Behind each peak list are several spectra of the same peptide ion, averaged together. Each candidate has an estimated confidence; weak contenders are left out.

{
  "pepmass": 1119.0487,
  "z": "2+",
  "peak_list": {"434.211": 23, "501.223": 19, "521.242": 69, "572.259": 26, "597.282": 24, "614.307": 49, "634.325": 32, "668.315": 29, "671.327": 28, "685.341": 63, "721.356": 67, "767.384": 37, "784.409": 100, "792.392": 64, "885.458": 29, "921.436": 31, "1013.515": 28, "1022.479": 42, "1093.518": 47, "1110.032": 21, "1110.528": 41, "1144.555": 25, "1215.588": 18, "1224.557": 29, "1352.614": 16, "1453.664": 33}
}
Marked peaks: y3 +C(+57.02)VR 434.21, y4 +S 521.24, y5 +L 634.33, y6 +S 721.36, y7 +A 792.39, y8 +E 921.44, y9 +T 1022.48, y10 +A 1093.52, y11 +M 1224.56, y12 +Q 1352.61, y13 +T 1453.66, b6 614.31, b7 +A 685.34, b8 +V 784.41, b9 +T 885.46, b10 +Q 1013.52, b11 +M 1144.56, b12 +A 1215.59, b6-NH3 597.28, b7-NH3 668.32, b8-NH3 767.38, prec-H2O++ 1110.03, prec-NH3++ 1110.53
Top hit: LDISNAAVTQMATEASLSC(+57.02)VR - confident
PTMs: carbamidomethylation on C19 | Share of listed intensity explained: 93%

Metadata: This one is from Zea mays. Fragmentation | CID.